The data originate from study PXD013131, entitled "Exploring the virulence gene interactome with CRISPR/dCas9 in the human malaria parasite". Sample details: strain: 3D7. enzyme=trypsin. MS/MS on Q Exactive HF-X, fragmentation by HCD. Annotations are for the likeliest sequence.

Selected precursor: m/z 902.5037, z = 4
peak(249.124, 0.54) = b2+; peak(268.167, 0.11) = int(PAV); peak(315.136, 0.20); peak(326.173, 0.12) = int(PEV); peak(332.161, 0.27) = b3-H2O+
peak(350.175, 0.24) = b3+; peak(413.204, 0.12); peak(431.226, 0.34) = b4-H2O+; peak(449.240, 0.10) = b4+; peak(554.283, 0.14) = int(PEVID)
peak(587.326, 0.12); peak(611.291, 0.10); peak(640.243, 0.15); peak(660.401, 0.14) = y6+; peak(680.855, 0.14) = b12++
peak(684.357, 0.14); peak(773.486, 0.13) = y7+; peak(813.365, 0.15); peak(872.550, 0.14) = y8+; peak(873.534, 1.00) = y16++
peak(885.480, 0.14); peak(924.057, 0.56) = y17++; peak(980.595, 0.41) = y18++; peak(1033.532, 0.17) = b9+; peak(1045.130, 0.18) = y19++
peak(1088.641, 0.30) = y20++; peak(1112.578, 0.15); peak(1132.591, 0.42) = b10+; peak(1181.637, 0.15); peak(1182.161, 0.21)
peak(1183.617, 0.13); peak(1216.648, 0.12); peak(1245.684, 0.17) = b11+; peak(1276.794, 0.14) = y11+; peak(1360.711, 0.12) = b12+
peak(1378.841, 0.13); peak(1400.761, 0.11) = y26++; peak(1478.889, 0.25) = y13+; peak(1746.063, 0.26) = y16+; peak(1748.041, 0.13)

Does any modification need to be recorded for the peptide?
Nope.

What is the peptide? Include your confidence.
1) TFTVTEKPEVIDASELTPAVTTYKLVINGKTLK (secure, 99%)

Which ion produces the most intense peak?
m/z 873.534 = y16++; the last 16 residues (PAVTTYKLVINGKTLK), charge 2+.

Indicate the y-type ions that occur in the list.
y6, y7, y8, y11, y13, y16, y17, y18, y19, y20 and y26.